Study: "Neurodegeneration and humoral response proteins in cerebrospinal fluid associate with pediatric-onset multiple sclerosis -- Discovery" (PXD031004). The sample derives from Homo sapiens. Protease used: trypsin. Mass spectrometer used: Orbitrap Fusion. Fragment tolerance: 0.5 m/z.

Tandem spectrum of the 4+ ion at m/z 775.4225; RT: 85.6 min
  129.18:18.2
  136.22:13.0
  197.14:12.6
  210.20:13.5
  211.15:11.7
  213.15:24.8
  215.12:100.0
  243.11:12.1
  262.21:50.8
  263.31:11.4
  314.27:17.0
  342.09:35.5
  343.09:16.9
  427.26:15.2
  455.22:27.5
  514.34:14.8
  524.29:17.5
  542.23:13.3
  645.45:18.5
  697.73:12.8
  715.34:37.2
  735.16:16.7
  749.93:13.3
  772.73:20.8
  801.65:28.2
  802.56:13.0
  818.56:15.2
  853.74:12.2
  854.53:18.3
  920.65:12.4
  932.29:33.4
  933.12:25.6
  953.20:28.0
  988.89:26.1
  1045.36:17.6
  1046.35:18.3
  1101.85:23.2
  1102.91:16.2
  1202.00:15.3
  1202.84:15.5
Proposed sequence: EIPDEISILLLGVAHFKGQWVTKFDSR, confident
PTMs: none
Mass error: +0.3 ppm
Intensity explained: 50%
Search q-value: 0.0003
From protein: Pigment epithelium-derived factor (SERPINF1, P36955)
Measured neutral mass: 3097.661 Da
Peak identities: y2 = 262.21, y4 = 524.29, y13^2 = 818.56, y16^2 = 932.29, y17^2 = 988.89, y18^2 = 1045.36, y19^2 = 1101.85, y20^3 = 772.73, y21^2 = 1202.00, y24^3 = 920.65, y25^3 = 953.20, b2 = 243.11, b4 = 455.22, b18^3 = 645.45, a2 = 215.12, y12^2 or b20^3 = 749.93